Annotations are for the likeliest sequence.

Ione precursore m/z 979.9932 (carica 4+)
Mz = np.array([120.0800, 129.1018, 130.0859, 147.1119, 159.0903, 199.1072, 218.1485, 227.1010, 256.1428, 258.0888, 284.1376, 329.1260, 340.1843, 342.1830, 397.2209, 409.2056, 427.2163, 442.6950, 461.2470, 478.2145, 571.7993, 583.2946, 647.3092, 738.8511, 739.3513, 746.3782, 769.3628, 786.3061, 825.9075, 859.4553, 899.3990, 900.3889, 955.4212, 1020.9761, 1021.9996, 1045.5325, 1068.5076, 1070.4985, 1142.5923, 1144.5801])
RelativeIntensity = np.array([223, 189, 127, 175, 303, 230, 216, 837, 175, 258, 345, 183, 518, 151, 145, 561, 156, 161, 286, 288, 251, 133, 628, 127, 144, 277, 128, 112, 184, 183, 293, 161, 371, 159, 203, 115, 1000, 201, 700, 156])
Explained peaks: y1 at 147.1119, y2 at 218.1485, y4 at 461.2470, y6 at 647.3092, y7 at 746.3782, y8 at 859.4553, y9 at 1045.5325, y10 at 1142.5923, y10++ at 571.7993, b8++ at 442.6950, b9 at 955.4212, b9++ at 478.2145, b10 at 1068.5076, b16++ at 825.9075, y1-H2O at 129.1018, y1-NH3 at 130.0859, b14-H2O++ at 738.8511, b14-NH3++ at 739.3513, int(PE-CO) at 199.1072, int(PE) at 227.1010, int(PW-CO) at 256.1428, int(PC(cam)) at 258.0888, int(PW) at 284.1376, int(PC(cam)A) at 329.1260, int(LPE) at 340.1843, int(LPW) at 397.2209, int(PELS) at 427.2163, W immonium at 159.0903
Top candidate: IAESHAQM(ox)ALPELSVGLLPC(cam)AGGTQNLPWLVGEGWAK
How sure: 0.90
Mods: oxidation on M8 and carbamidomethylation on C20
Chemical formula: C175H274N46O52S2
Precursor error: -5.5 ppm
Backbone bonds with an ion: 12 of 36

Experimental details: Protein digestion was performed with trypsin. Mass spectrometer: Q Exactive. Fragmentation method: HCD.